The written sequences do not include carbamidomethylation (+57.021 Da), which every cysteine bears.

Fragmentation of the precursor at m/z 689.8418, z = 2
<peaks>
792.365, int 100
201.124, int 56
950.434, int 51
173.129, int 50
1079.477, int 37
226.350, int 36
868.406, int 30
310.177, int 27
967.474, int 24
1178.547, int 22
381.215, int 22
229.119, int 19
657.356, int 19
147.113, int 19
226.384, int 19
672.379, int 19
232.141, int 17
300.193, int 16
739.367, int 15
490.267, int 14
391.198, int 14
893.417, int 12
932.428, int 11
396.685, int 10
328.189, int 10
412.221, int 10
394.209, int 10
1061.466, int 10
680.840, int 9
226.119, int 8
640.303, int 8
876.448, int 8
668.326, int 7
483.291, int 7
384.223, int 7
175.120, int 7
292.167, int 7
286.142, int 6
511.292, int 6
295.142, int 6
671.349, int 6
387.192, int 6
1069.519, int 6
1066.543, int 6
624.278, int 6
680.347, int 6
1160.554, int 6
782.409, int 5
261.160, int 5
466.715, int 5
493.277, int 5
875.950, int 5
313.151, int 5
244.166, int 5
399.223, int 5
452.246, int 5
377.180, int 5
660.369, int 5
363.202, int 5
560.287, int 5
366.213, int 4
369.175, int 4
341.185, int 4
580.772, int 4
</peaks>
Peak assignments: 147.113 is y1, 226.119 is b2, 292.167 is y2-H2O, 295.142 is b3-H2O, 310.177 is y2, 313.151 is b3, 328.189 is int VVE, 363.202 is y3-H2O, 381.215 is y3, 384.223 is a4, 394.209 is b4-H2O, 399.223 is int VVEA, 412.221 is b4, 452.246 is y4, 483.291 is a5, 493.277 is b5-H2O, 511.292 is b5, 668.326 is y6, 680.840 is prec-H2O++, 739.367 is y7, 868.406 is y8, 967.474 is y9, 1066.543 is y10, 1069.519 is b11
Proposed sequence: KN[Ammonia-loss]SVVEASEAAYK
Confidence in the match: toss-up

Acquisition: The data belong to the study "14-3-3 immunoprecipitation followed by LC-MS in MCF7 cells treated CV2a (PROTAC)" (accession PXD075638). Sample species: Homo sapiens. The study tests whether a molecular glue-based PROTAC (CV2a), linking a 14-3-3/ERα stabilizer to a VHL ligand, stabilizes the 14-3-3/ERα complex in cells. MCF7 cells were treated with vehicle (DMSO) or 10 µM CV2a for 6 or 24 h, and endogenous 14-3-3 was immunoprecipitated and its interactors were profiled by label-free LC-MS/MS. For digestion, trypsin was used. Instrument: Orbitrap Exploris 480, HCD.